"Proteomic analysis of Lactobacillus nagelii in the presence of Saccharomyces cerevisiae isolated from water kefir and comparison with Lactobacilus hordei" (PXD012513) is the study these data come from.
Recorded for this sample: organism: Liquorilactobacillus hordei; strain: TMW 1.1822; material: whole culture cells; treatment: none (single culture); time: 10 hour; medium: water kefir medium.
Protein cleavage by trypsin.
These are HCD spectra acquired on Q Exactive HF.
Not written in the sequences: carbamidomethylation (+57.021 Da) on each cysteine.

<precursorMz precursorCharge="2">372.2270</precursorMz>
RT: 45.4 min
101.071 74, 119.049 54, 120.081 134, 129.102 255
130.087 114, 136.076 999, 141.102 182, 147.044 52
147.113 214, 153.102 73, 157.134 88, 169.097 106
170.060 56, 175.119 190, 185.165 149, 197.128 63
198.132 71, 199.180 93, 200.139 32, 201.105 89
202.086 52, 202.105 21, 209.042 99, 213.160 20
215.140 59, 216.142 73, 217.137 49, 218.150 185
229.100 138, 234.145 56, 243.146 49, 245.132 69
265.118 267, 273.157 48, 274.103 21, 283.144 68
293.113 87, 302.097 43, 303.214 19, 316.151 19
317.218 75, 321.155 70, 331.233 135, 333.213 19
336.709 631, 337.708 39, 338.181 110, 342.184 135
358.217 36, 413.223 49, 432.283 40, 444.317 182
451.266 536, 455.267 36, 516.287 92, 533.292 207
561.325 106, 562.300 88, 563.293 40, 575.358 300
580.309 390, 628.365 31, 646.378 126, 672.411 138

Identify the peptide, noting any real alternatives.
APMIIAK
Posterior probability: 0.99

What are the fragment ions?
y6^2 336.709, y5 575.358, y1-H2O 129.102, y1 147.113, y2 218.150, y4 444.317, a2 141.102, y6 672.411, int(PMI) 342.184, y3 331.233, y1-NH3 130.087, b2 169.097, b4 413.223, int(PMII) 455.267, int(MII) 358.217, y2-H2O 200.139